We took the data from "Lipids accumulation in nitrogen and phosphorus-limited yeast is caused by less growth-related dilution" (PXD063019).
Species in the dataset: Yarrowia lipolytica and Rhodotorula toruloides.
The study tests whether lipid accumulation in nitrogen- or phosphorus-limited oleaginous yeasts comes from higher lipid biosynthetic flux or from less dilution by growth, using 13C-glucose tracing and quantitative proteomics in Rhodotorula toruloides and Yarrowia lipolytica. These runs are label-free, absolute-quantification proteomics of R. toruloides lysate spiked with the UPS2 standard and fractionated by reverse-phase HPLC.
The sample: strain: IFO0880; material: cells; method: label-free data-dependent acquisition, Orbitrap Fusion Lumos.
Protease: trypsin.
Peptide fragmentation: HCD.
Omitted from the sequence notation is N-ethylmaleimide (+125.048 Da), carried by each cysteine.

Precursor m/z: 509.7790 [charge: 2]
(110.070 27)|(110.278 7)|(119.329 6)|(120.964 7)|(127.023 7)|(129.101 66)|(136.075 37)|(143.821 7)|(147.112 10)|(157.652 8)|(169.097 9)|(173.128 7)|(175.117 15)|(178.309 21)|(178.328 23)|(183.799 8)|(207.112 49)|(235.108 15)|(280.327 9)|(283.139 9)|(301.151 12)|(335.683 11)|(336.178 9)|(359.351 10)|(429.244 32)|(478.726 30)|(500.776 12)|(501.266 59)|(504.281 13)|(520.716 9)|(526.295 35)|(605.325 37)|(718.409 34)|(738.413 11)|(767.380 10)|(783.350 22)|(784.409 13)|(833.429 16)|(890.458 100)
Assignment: KGDITSLER
Confidence: very strong
Mods: none; Elemental formula: C42H75N13O16; Mass error: -2.0 ppm; Matched intensity: 38%; Backbone bonds with an ion: 6 of 8; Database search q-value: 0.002; Neutral mass: 1017.543 Da; Order not fixed by the main ion series: S6-E8
Peak assignments: 169.097 -> b2-NH3, 175.117 -> y1, 283.139 -> b3-H2O, 301.151 -> b3, 500.776 -> parent-H2O^2, 501.266 -> parent-NH3^2, 504.281 -> y4, 605.325 -> y5, 718.409 -> y6, 833.429 -> y7, 890.458 -> y8